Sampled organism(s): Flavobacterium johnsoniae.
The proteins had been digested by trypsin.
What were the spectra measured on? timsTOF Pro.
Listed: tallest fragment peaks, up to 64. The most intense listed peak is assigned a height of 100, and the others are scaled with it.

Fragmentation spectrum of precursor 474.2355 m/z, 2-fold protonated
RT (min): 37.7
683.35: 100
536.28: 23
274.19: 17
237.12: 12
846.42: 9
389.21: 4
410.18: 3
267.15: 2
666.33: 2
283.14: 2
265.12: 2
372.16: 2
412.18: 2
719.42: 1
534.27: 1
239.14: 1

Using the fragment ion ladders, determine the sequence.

For the precursor at m/z 474.2355 in charge state 2+, the neutral mass is 946.456 Da.

y ions read from the C-terminal end; the starting point is water plus a proton (19.018):
y2 274.19: +255.17 = maybe R + V; order not shown
y3 389.21: +115.02 = D
y4 536.28: +147.07 = F
y5 683.35: +147.07 = F
y6 846.42: +163.07 = Y
Subtracting the last y ion from MH+: 101.04 = T

The steps fix TYFFD<255.17>, where a mass stands for residues that they leave open.

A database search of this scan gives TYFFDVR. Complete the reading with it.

VR weighs 255.170, for the gap of 255.17.
The whole peptide comes to 946.455 Da, against 946.456 measured.

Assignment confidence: 99%
Annotation: 683.35 (y5); 536.28 (y4); 274.19 (y2); 237.12 (a2); 846.42 (y6); 389.21 (y3); 666.33 (y5-17); 265.12 (b2)